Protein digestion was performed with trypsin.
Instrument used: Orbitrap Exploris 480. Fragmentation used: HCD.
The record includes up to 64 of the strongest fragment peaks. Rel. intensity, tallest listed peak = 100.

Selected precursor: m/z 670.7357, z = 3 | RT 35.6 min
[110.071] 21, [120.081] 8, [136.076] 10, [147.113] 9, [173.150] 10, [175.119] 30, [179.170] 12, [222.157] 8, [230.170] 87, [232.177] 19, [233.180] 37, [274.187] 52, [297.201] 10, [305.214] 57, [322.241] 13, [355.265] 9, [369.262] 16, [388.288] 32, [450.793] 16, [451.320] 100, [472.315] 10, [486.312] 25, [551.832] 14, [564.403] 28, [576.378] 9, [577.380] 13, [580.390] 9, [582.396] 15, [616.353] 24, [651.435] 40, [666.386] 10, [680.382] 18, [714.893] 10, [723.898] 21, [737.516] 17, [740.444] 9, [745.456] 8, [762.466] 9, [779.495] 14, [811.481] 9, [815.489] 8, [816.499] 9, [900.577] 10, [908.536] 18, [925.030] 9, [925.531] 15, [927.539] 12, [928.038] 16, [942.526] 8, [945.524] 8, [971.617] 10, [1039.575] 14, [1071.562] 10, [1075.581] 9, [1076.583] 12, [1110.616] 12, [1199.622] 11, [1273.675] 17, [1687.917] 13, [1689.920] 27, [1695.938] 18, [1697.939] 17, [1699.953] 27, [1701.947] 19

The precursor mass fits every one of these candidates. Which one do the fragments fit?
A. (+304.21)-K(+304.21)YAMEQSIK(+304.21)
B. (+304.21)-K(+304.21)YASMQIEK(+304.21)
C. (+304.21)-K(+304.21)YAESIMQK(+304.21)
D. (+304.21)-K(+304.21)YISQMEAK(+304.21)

Answer: A
Matched fragment ions of the b and y series: 18 for A, 10 for B, 10 for C and 7 for D.

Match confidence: 0.99
Assigned peaks:
| m/z | ion |
|---|---|
| 136.076 | imm. Y |
| 305.214 | whole tag |
| 369.262 | b1^2+ |
| 450.793 | b2^2+ |
| 451.320 | y1 |
| 486.312 | b3^2+ |
| 551.832 | b4^2+ |
| 564.403 | y2 |
| 616.353 | b5^2+ |
| 651.435 | y3 |
| 680.382 | b6^2+ |
| 714.893 | b7-H2O^2+ |
| 723.898 | b7^2+ |
| 737.516 | b1 |
| 762.466 | y4-NH3 |
| 779.495 | y4 |
| 900.577 | b2 |
| 908.536 | y5 |
| 971.617 | b3 |
| 1039.575 | y6 |
| 1110.616 | y7 |
| 1273.675 | y8 |